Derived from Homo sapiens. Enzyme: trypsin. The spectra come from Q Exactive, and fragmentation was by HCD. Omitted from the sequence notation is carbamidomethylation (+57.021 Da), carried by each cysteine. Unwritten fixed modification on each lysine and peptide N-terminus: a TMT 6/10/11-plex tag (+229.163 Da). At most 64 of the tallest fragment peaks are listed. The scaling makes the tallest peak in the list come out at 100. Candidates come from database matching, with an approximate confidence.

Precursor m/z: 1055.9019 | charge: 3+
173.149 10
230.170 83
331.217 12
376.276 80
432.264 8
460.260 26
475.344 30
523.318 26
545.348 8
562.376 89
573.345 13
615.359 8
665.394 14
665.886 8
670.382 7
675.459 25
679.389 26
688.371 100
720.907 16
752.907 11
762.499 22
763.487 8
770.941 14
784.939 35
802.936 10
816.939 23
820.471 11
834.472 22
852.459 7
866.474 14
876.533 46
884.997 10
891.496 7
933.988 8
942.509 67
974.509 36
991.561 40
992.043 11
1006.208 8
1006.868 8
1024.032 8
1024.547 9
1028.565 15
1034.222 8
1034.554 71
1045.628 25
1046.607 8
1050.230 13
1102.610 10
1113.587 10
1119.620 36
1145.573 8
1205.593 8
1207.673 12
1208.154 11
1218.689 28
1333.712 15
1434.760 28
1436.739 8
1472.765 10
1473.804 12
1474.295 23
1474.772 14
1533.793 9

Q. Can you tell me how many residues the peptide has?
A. It has 22 residues.

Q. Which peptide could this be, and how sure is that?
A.
* TEIDKPSQM(ox)QVTDVQDNSISVK	0.99

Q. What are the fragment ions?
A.
  230.17 whole tag
  331.22 b1
  376.28 y1
  432.26 a2
  460.26 b2
  475.34 y2
  523.32 b5²⁺
  545.35 a3
  562.38 y3
  573.35 b3
  615.36 b7²⁺
  670.38 b8-H2O²⁺
  675.46 y4
  679.39 b8²⁺
  688.37 b4
  752.91 b9²⁺
  762.50 y5
  816.94 b10²⁺
  866.47 b11²⁺
  876.53 y6
  974.51 b13²⁺
  991.56 y7
  1045.63 b5
  1050.23 p-NH3³⁺
  1119.62 y8
  1218.69 y9
  1333.71 y10
  1434.76 y11